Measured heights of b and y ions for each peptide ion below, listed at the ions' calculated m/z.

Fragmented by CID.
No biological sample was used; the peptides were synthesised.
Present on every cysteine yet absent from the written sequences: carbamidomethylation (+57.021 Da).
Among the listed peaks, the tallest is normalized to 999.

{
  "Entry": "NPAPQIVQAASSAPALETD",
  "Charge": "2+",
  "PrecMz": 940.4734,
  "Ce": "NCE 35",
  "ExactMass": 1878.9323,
  "msms": [[283.140, 9, "b3"], [364.135, 50, "y3"], [380.193, 2, "b4"], [477.219, 26, "y4"], [508.251, 13, "b5"], [548.256, 5, "y5"], [621.336, 48, "b6"], [645.309, 999, "y6"], [716.346, 296, "y7"], [720.404, 108, "b7"], [803.378, 105, "y8"], [848.462, 90, "b8"], [890.410, 236, "y9"], [919.500, 113, "b9"], [961.447, 65, "y10"], [990.537, 312, "b10"], [1032.484, 67, "y11"], [1077.569, 137, "b11"], [1160.543, 94, "y12"], [1164.601, 229, "b12"], [1235.638, 936, "b13"], [1259.611, 46, "y13"], [1332.691, 11, "b14"], [1372.695, 10, "y14"], [1403.728, 53, "b15"], [1500.754, 6, "y15"], [1516.812, 174, "b16"], [1597.807, 10, "y16"], [1645.854, 16, "b17"], [1668.844, 1, "y17"], [1746.902, 1, "b18"]]
}

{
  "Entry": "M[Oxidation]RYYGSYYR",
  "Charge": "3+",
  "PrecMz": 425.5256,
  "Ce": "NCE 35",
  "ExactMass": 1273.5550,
  "msms": [[152.576, 6, "b2++"], [175.119, 116, "y1"], [234.107, 52, "b3++"], [251.126, 292, "y3++"], [294.642, 408, "y4++"], [304.144, 80, "b2"], [315.639, 287, "b4++"], [323.153, 329, "y5++"], [338.182, 999, "y2"], [344.150, 504, "b5++"], [387.666, 853, "b6++"], [404.685, 572, "y6++"], [467.207, 430, "b3"], [469.197, 267, "b7++"], [486.217, 50, "y7++"], [501.246, 962, "y3"], [550.729, 61, "b8++"], [564.267, 125, "y8++"], [588.278, 503, "y4"], [630.270, 547, "b4"], [645.299, 462, "y5"], [687.292, 294, "b5"], [774.324, 131, "b6"], [808.362, 10, "y6"], [937.387, 6, "b7"], [971.426, 1, "y7"]]
}

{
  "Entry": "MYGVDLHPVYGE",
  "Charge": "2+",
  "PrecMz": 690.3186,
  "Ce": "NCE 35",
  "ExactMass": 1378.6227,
  "msms": [[205.082, 35, "y2"], [295.111, 316, "b2"], [351.166, 6, "y6++"], [352.133, 175, "b3"], [368.145, 253, "y3"], [408.689, 5, "b7++"], [451.201, 159, "b4"], [465.222, 3, "y8++"], [467.214, 26, "y4"], [543.267, 26, "y10++"], [564.266, 573, "y5"], [566.228, 211, "b5"], [588.281, 137, "b10++"], [616.792, 88, "b11++"], [624.798, 157, "y11++"], [679.312, 96, "b6"], [701.325, 123, "y6"], [814.409, 348, "y7"], [816.371, 539, "b7"], [913.424, 21, "b8"], [929.436, 687, "y8"], [1012.492, 525, "b9"], [1028.505, 91, "y9"], [1085.526, 999, "y10"], [1175.555, 270, "b10"], [1232.577, 109, "b11"], [1248.589, 120, "y11"]]
}

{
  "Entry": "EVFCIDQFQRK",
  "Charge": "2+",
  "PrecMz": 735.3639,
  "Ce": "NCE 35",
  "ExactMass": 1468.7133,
  "msms": [[229.118, 25, "b2"], [303.214, 87, "y2"], [353.703, 8, "y5++"], [376.187, 38, "b3"], [411.217, 27, "y6++"], [431.272, 76, "y3"], [467.759, 20, "y7++"], [536.217, 189, "b4"], [547.774, 273, "y8++"], [578.341, 230, "y4"], [621.308, 999, "y9++"], [649.301, 50, "b5"], [662.311, 13, "b10++"], [670.843, 223, "y10++"], [706.399, 929, "y5"], [764.328, 141, "b6"], [821.426, 540, "y6"], [892.387, 25, "b7"], [934.510, 243, "y7"], [1039.455, 18, "b8"], [1094.541, 191, "y8"], [1167.514, 20, "b9"], [1241.609, 121, "y9"], [1323.615, 77, "b10"], [1340.678, 1, "y10"]]
}